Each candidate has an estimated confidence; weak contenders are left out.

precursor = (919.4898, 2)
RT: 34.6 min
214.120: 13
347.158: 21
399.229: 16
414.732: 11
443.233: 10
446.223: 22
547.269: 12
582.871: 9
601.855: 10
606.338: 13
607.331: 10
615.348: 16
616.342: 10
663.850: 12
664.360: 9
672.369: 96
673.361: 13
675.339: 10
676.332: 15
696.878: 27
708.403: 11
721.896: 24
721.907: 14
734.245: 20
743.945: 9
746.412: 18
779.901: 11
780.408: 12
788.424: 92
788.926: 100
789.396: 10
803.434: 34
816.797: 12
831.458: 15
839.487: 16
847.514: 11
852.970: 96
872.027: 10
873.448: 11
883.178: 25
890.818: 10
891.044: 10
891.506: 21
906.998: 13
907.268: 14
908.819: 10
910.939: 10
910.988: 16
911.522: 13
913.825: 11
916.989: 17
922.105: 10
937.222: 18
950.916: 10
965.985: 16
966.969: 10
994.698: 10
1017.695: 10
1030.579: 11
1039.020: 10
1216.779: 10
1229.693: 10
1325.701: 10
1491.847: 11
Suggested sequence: YVPVTTFKNLQTVNVD
Confidence: 90%
Mods: none
Theoretical neutral mass: 1836.9622 Da
Bonds covered: 7 of 15
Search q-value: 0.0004
Protein: Large ribosomal subunit protein eL31 (Rpl31, P62900)
Species: Mus musculus
Precursor neutral mass: 1836.965 Da
Interpreted peaks: y3 = 347.158, y4 = 446.223, y5 = 547.269, y6 = 675.339, b12^2 = 696.878, b13^2 = 746.412, y14-NH3^2 = 779.901, y14-NH3^2 13C = 780.408, y7 = 788.424, b14^2 = 803.434, b15^2 = 852.970, precursor-NH3^2 = 910.988, b13 = 1491.847

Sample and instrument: Derived from Mus musculus. No protease was added before measurement. Run on timsTOF HT.